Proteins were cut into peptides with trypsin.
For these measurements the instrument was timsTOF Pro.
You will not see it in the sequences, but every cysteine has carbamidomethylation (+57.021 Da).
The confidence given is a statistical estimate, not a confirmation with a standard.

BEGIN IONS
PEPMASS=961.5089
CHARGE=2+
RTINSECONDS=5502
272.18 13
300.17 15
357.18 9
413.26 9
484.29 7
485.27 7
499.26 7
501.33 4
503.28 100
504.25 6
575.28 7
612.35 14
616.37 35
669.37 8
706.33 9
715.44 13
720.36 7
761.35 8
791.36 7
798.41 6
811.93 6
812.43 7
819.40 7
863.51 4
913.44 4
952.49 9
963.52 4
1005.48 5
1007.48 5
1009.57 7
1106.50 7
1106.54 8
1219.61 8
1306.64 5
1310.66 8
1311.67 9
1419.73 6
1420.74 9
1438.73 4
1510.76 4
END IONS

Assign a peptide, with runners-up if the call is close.
WILAQGEDFFVIPGTTK
Confidence in the match: 99%

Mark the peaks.
y5+ 503.28, y6+ 616.37, b2+ 300.17, b5+ 612.35, y7+ 715.44, a2+ 272.18, y12+ 13C 1311.67, int. PGTT 357.18, b3+ 413.26, precursor-H2O++ 952.49, b12+ 13C 1420.74, y12+ 1310.66, b6+ 669.37, y5-H2O+ 485.27, b4+ 484.29, y9+ 1009.57, y15++ 13C 812.43, y15++ 811.93, b12+ 1419.73, b7+ 798.41, b11+ 1306.64, b8+ 913.44, y13+ 1438.73

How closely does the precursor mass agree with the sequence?
Computed m/z 961.5066, giving +2.4 ppm error.

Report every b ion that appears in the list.
b2, b3, b4, b5, b6, b7, b8, b11 and b12.

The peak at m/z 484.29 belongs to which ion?
What appears at m/z 484.29 is b4+, namely the first 4 residues (WILA), charge 1+.

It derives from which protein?
NADP-dependent oxidoreductase domain-containing protein (IZO911_LOCUS40268, A0A815LS13, Adineta steineri), residues 294 to 310; number of other genes with the same peptide: 13.